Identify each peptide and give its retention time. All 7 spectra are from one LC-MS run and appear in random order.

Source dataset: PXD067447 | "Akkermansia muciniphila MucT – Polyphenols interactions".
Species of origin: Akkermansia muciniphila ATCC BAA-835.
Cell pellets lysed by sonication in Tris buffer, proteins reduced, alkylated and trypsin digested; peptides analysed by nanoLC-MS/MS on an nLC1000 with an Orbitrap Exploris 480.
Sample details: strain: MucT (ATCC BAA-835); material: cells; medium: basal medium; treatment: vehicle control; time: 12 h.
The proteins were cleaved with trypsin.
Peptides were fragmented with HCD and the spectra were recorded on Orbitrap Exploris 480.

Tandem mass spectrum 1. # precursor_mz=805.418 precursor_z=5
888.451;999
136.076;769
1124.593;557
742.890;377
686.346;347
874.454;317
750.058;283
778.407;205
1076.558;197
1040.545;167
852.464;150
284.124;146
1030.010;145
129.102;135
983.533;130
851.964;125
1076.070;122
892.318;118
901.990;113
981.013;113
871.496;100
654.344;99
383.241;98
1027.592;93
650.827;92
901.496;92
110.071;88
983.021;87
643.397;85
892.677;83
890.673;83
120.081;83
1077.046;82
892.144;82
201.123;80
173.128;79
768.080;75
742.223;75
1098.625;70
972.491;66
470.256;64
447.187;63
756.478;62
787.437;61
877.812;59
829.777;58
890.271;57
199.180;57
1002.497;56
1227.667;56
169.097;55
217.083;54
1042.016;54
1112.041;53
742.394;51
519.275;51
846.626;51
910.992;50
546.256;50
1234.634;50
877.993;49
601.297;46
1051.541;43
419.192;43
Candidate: ALRETRPDMMVALAGYPADYVEAFKEAGVDIFIHVK [almost certain]
Peak identities: 888.45 is b16++; 136.08 is immonium Y; 1124.59 is y20++; 742.89 is b13++; 686.35 is b12++; 750.06 is y20+++; 778.41 is b14++; 1040.55 is y18++; 852.46 is y15++ iso1; 284.12 is internal PAD; 1030.01 is b19++; 129.10 is y1-H2O; 851.96 is y15++; 1076.07 is y19++; 901.99 is y16++ iso1; 871.50 is y7; 383.24 is y3; 1027.59 is y9; 650.83 is b11++; 901.50 is y16++; 110.07 is immonium H; 983.02 is y17++; 643.40 is y5; 120.08 is immonium F; 1098.63 is y10; 972.49 is b18++; 470.26 is b8++; 447.19 is internal YPAD; 756.48 is y6; 787.44 is y14++; 1227.67 is y11; 169.10 is internal PA; 519.28 is b14+++; 546.26 is internal PADYV; 1234.63 is y22++; 601.30 is b10++; 1051.54 is b29+++
Retention time: 52.3 min

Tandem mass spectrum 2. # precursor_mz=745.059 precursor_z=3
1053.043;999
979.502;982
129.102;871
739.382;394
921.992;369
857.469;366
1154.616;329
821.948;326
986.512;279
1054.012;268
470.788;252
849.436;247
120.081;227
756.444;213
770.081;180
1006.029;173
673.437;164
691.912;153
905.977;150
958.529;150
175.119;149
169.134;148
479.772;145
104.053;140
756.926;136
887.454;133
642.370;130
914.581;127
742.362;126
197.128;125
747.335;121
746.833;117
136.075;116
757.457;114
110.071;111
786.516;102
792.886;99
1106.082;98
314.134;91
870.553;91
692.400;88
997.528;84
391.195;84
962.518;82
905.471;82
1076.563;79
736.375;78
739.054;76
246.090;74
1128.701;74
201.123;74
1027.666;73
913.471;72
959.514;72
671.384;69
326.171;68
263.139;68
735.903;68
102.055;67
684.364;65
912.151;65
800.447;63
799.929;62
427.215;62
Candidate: KFDEAMEVLTELRTAQVPR [almost certain]
Peak identities: 1053.04 is y18++; 979.50 is y17++; 739.38 is precursor-NH3+++; 921.99 is y16++; 857.47 is y15++; 821.95 is y14++; 470.79 is y8++; 120.08 is immonium F; 691.91 is y12++; 175.12 is y1; 169.13 is internal VP-CO; 104.05 is immonium M; 642.37 is y11++; 197.13 is internal VP; 391.20 is b3; 739.05 is precursor-H2O+++; 913.47 is y16-NH3++; 671.38 is y6; 102.06 is immonium E
Retention time: 39.5 min

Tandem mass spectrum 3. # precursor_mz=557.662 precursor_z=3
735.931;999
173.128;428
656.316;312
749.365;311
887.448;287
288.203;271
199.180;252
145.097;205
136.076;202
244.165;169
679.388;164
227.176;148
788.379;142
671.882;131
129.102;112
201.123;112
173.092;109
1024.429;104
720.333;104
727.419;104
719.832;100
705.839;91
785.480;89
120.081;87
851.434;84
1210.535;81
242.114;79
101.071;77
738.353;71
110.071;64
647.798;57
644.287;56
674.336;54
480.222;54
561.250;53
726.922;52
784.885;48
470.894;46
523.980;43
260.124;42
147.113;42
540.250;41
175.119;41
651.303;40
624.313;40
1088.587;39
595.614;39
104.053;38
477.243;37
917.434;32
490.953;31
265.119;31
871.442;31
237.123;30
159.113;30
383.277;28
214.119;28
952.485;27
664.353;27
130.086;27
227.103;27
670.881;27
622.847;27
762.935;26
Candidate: TVLLRPELFNRGGAK [almost certain]
Peak identities: 735.93 is y13++; 173.13 is a2; 679.39 is y12++; 129.10 is y1-H2O; 201.12 is b2; 727.42 is b13++; 120.08 is immonium F; 726.92 is y13-H2O++; 523.98 is y14+++; 147.11 is y1; 1088.59 is y10; 490.95 is y13+++; 383.28 is internal LLR; 130.09 is y1-NH3; 670.88 is y12-NH3++; 622.85 is y11++; 762.94 is b14++
Likely interfering peptide: YTLNFSSGAR [z=2] - 175.12 is y1; 265.12 is b2; 477.24 is y5; 624.31 is y6; 738.35 is y7; 851.43 is y8; 952.49 is y9
Retention time: 25.0 min

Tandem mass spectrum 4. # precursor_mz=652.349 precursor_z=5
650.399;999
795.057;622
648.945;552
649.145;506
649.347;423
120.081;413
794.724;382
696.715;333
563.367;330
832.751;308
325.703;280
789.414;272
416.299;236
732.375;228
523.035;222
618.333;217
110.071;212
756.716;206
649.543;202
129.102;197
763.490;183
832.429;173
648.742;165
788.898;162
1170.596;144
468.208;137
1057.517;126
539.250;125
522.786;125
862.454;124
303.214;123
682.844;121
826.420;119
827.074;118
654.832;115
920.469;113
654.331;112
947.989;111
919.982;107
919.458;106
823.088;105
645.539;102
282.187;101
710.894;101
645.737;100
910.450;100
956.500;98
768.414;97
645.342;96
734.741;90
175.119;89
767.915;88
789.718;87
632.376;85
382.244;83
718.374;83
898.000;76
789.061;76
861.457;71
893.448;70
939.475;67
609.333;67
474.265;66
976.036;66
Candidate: QFREFTTFLHGVLFNGKEDDLLSFLKR [almost certain]
Peak identities: 650.40 is y5; 795.06 is b20+++ iso1; 648.95 is precursor-NH3^5; 649.15 is precursor-NH3^5 iso1; 649.35 is precursor-NH3^5 iso2; 120.08 is immonium F; 794.72 is b20+++; 696.72 is y18+++; 563.37 is y4; 325.70 is y5++; 416.30 is y3; 732.38 is b12++; 618.33 is y10++; 110.07 is immonium H; 649.54 is precursor-NH3^5 iso3; 763.49 is y6; 648.74 is precursor-H2O^5; 1170.60 is b9; 1057.52 is b8; 862.45 is b14++; 303.21 is y2; 682.84 is b11++; 654.83 is b10++ iso1; 654.33 is b10++; 947.99 is b16++; 282.19 is y4++; 710.89 is y12++; 910.45 is b7; 768.41 is y13++ iso1; 175.12 is y1; 767.92 is y13++; 382.24 is y6++; 898.00 is y15++; 939.48 is b16-NH3++; 609.33 is y10-H2O++; 474.27 is y12+++; 976.04 is y17++
Retention time: 48.5 min

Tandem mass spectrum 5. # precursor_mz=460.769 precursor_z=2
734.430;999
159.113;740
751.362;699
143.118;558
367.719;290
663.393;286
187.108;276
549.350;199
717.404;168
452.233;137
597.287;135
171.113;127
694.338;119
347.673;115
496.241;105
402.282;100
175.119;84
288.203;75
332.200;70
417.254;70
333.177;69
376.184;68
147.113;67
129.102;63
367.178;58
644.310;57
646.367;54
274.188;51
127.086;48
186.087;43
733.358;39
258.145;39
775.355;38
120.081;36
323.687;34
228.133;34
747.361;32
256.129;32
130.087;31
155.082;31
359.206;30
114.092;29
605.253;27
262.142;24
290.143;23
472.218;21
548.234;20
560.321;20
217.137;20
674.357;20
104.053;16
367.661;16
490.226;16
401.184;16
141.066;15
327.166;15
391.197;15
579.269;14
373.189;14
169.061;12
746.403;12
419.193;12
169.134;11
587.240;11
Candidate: SVANFKVR [almost certain]
Peak identities: 734.43 is y6; 159.11 is a2; 367.72 is y6++; 663.39 is y5; 187.11 is b2; 549.35 is y4; 717.40 is y6-NH3; 402.28 is y3; 175.12 is y1; 332.20 is y5++; 417.25 is y7++; 646.37 is y5-NH3; 274.19 is y2; 186.09 is internal AN; 258.15 is b3; 120.08 is immonium F; 323.69 is y5-NH3++; 359.21 is y6-NH3++
Likely interfering peptide: GIGPTYADK [z=2] - 147.11 is y1; 171.11 is b2; 228.13 is b3; 262.14 is y2; 333.18 is y3; 496.24 is y4; 597.29 is y5; 694.34 is y6; 751.36 is y7
Retention time: 13.2 min

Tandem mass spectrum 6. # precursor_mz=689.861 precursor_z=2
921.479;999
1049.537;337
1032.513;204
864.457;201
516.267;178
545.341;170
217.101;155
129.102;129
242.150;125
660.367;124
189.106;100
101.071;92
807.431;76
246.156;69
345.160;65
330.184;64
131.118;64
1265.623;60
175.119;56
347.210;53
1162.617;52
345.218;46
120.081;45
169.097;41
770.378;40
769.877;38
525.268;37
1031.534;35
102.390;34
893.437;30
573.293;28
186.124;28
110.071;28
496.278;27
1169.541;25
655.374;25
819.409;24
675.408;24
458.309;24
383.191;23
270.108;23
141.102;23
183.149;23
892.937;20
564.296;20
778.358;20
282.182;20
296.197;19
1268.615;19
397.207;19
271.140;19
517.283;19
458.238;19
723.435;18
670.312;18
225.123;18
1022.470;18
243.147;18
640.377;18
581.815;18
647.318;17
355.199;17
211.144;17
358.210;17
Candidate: LCIQGGFDSLVAR [almost certain]
Peak identities: 921.48 is y9; 1049.54 is y10; 1032.51 is y10-NH3; 864.46 is y8; 516.27 is y10-H2O++; 545.34 is y5; 217.10 is b2; 242.15 is internal IQ; 660.37 is y6; 189.11 is a2; 101.07 is immonium Q; 807.43 is y7; 246.16 is y2; 345.16 is internal CIQ; 330.18 is b3; 1265.62 is y12; 175.12 is y1; 1162.62 is y11; 120.08 is immonium F; 525.27 is y10++; 1031.53 is y10-H2O; 458.31 is y4; 458.24 is b4; 581.82 is y11++
Likely interfering peptide: APIFVGGGVVFGPRPCDYSK [z=3] - 169.10 is b2; 282.18 is b3; 397.21 is y3; 1022.47 is y9; 1169.54 is y10; 1268.62 is y11
Retention time: 34.6 min

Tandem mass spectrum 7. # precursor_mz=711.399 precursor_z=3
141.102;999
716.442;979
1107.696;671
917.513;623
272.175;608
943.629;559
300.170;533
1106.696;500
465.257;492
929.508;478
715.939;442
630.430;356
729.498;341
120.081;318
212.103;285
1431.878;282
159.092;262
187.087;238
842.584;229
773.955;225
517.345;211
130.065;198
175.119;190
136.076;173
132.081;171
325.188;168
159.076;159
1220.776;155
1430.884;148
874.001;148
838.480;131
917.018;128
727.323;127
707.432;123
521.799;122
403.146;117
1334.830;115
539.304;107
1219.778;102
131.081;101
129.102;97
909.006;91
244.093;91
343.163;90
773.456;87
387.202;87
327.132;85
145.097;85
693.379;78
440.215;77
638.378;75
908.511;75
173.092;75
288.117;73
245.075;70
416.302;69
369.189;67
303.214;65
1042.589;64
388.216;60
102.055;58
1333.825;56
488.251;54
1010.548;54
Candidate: LWSAEDPNLYTLVLTLKR [almost certain]
Peak identities: 1107.70 is y9 iso1; 272.18 is a2; 943.63 is y8; 300.17 is b2; 1106.70 is y9; 715.94 is y12++; 630.43 is y5; 729.50 is y6; 159.09 is immonium W; 842.58 is y7; 517.35 is y4; 175.12 is y1; 136.08 is immonium Y; 325.19 is internal PNL; 1430.88 is y12; 917.02 is y16++; 707.43 is y12-NH3++; 403.15 is internal SAED; 1219.78 is y10; 773.46 is y13++; 387.20 is b3; 327.13 is internal DPN; 440.22 is internal DPNL; 288.12 is internal SAE; 416.30 is y3; 369.19 is b3-H2O; 303.21 is y2; 102.06 is immonium E; 1333.83 is y11; 488.25 is internal PNLY
Likely interfering peptide: ATGMTDEDLSRPFIAICNSFNEVIPGHVHLNR [z=5] - 173.09 is b2; 539.30 is y4; 638.38 is y5; 929.51 is y8; 1042.59 is y9
Retention time: 47.8 min